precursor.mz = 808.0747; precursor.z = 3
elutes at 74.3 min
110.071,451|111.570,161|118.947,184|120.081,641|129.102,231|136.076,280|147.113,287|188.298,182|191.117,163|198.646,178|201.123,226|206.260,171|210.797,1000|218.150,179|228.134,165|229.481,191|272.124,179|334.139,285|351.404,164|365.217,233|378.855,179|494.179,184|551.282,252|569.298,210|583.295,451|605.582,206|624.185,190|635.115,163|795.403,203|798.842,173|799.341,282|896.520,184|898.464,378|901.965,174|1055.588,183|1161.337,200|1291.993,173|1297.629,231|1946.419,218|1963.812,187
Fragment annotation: y1 147.113, y2 218.150, y3 365.217, y5 551.282, y8 898.464, b12 1297.629, y1-18 129.102, y2-17 201.123, int FAD 334.139, imm H 110.071, imm F 120.081
Peptide call: VNGVSELHSNLM(+15.99)VQSLFADFAK 90%
Mods: oxidation on M12; Calculated mass: 2421.1998 Da; Explained intensity: 34%; Bonds covered: 6 of 21; Species: Escherichia coli; Residues whose order the peaks leave open: V1-M12, V13-Q14, S15-F17, A18-D19

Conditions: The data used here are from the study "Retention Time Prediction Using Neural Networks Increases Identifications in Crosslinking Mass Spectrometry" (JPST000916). organism=Escherichia coli. Sample details: strain: K-12 BW25113; material: cell lysate (soluble high molecular weight proteome); treatment: crosslinked with disuccinimidyl suberate; extract: SEC fractions pooled, SCX and hSAX fractionation; fraction: SCX 18, hSAX 10. Proteolytic enzyme: trypsin. These spectra were measured on Q Exactive.